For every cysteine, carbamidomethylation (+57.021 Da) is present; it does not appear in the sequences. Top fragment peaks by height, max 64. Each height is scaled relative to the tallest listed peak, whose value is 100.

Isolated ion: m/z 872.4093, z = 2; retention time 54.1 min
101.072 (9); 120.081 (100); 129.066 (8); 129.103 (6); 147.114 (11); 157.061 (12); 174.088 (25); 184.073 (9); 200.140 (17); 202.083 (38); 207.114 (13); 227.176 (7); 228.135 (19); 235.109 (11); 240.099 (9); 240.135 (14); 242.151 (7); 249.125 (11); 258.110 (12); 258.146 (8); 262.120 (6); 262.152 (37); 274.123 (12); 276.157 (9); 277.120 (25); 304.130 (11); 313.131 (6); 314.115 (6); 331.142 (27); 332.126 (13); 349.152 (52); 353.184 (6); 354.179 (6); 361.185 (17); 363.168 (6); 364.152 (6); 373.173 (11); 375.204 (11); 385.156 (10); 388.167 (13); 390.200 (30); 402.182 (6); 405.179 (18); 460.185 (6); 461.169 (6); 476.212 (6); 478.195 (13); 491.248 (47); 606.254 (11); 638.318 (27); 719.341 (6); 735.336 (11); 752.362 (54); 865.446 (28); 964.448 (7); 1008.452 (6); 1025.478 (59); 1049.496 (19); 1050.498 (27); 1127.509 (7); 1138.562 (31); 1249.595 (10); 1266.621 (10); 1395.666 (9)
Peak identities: imm(Q) 101.072, imm(F) 120.081, y1-H2O 129.103, y1 147.114, a2 174.088, b2-H2O 184.073, internal IN-CO 200.140, b2 202.083, internal SF-CO 207.114, internal IN 228.135, internal SF 235.109, internal EQ-H2O 240.099, internal QL 242.151, internal FT 249.125, internal EQ 258.110, y2-H2O 258.146, internal NF 262.120, internal LC 274.123, y2 276.157, internal FE 277.120, b3-H2O 331.142, b3-NH3 332.126, b3 349.152, internal NFT 363.168, internal SFE 364.152, y3-NH3 373.173, internal INF 375.204, internal CIN 388.167, y3 390.200, internal QLC 402.182, internal FEQ 405.179, b4-H2O 460.185, b4-NH3 461.169, b4 478.195, y4 491.248, b5 606.254, y5 638.318, b6 719.341, y6-NH3 735.336, y6 752.362, y7 865.446, y8-NH3 1008.452, y8 1025.478, y9 1138.562, y10-NH3 1249.595, y10 1266.621, y11 1395.666
Candidates:
- NSFEQLCINFTNEK, 0.99
PTMs: only the fixed ones | Error: +6.1 ppm | Matched intensity: 81% | Bonds covered: 12 of 13

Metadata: The sample under study is from Homo sapiens. Recorded for this sample: clinical group: histologically normal; time: adult; material: heart; extract: basic reversed-phase peptide fractionation; method: basic reversed-phase fractionation, LTQ Orbitrap Velos; fraction: 24. Acquired with HCD fragmentation.